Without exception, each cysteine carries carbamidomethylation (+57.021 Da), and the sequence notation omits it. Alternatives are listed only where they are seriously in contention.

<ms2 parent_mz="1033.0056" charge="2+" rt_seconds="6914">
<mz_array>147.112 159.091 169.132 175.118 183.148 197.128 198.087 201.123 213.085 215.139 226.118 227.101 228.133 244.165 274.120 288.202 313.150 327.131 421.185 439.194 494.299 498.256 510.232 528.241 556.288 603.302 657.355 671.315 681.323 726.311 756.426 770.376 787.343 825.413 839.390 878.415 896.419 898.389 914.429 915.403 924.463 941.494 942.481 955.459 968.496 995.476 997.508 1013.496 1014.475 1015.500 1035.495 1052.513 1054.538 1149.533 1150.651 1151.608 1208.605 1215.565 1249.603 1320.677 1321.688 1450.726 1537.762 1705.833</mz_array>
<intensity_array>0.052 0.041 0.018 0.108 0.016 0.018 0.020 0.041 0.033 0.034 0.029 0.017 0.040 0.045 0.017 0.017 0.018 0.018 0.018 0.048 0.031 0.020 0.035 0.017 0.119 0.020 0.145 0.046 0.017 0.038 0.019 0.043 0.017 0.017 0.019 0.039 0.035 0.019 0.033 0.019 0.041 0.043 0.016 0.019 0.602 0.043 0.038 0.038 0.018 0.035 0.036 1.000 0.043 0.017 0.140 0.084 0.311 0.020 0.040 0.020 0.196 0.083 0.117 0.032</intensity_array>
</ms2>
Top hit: ASGSGPASELGVPGQVDFYAR (prob. 99%)
Modifications: none | Molecular formula: C90H137N25O31 | Precursor mass error: +2.6 ppm | Organism: Mus musculus | Neutral mass: 2063.997 Da | Cleavage: one end was not made by the enzyme | Order not shown by the fragments: A1-G5, P6-A7, G14-Q15, F18-A20
Fragment assignments: 175.12 (y1), 556.29 (y4), 671.32 (y5), 770.38 (y6), 955.46 (y8), 1052.51 (y9), 1208.61 (y11), 1321.69 (y12), 1450.73 (y13), 1537.76 (y14), 1705.83 (y16), 528.24 (b7), 914.43 (b11), 1013.50 (b12), 1035.50 (y9-NH3), 198.09 (b3-H2O), 439.19 (b6-H2O), 510.23 (b7-H2O), 726.31 (b9-H2O), 839.39 (b10-H2O), 896.42 (b11-H2O), 995.48 (b12-H2O), 1149.53 (b14-H2O), 169.13 (int VP-CO), 197.13 (int VP), 226.12 (int GPA), 228.13 (int QV), 313.15 (int SGPA), 498.26 (int PASEL)

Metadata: Organism: Mus musculus. Recorded for this sample: genotype: wild type. Enzyme used for proteolysis: trypsin. Fragmentation was carried out by HCD, with Q Exactive Plus as the instrument.